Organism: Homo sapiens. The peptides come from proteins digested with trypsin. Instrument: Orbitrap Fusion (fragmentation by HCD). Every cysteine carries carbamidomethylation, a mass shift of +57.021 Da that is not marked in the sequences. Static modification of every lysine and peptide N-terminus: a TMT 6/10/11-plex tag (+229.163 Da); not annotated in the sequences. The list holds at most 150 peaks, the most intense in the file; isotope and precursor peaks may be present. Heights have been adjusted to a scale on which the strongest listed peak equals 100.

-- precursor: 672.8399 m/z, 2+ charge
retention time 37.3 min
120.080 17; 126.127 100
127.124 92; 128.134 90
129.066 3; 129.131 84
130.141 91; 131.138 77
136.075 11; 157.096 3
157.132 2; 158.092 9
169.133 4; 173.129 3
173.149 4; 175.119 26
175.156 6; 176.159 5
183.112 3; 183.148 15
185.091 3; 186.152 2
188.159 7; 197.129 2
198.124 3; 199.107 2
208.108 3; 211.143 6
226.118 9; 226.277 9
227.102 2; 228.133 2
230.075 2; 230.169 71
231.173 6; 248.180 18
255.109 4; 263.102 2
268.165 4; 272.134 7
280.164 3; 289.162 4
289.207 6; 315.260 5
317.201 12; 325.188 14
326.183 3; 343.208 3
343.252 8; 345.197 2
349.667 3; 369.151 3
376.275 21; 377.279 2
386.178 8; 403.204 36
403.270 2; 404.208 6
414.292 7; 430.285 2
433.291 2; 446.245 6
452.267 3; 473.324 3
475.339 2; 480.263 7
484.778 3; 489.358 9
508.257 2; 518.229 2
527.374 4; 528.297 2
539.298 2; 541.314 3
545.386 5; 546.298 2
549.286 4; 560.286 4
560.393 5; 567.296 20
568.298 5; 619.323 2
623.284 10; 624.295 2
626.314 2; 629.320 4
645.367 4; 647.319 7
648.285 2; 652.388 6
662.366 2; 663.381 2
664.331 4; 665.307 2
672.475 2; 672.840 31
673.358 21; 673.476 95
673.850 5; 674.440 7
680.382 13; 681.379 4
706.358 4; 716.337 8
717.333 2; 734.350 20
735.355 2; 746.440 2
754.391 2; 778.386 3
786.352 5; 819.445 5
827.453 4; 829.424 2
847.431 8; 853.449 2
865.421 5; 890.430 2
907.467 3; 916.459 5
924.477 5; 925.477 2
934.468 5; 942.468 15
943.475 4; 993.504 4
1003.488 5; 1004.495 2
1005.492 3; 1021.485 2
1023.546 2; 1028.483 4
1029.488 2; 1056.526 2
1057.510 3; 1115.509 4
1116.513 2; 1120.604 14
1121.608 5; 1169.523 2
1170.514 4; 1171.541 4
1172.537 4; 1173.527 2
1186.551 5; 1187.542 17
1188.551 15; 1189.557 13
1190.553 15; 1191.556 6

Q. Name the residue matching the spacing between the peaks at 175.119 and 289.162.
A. It works out to 114.043, which fits asparagine (N) (residue mass 114.043).

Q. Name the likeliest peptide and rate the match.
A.
  SYSIFDNNR (very strong, 99%)

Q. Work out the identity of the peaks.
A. 175.12 y1, 289.16 y2, 403.20 y3, 518.23 y4, 665.31 y5, 778.39 y6, 865.42 y7, 1028.48 y8, 317.20 b1, 480.26 b2, 567.30 b3, 680.38 b4, 827.45 b5, 942.47 b6, 1056.53 b7, 158.09 y1-NH3, 272.13 y2-NH3, 386.18 y3-NH3, 648.29 y5-NH3, 549.29 b3-H2O, 662.37 b4-H2O, 924.48 b6-H2O, 289.21 a1, 452.27 a2, 539.30 a3, 652.39 a4, 664.33 prec-NH3(2+), 672.84 prec(2+), 120.08 Imm-F, 136.08 Imm-Y, 230.17 intact tag, 126.13 reporter, 127.12 reporter, 128.13 reporter, 129.13 reporter, 130.14 reporter, 131.14 reporter, 231.17 intact tag iso1, 404.21 y3 iso1, 568.30 b3 iso1, 681.38 b4 iso1, 925.48 b6-H2O iso1, 943.48 b6 iso1, 1029.49 y8 iso1

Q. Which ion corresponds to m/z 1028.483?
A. m/z 1028.483: y8, the last 8 residues (YSIFDNNR), charge 1+.

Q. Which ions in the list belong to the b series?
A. b1, b2, b3, b4, b5, b6 and b7.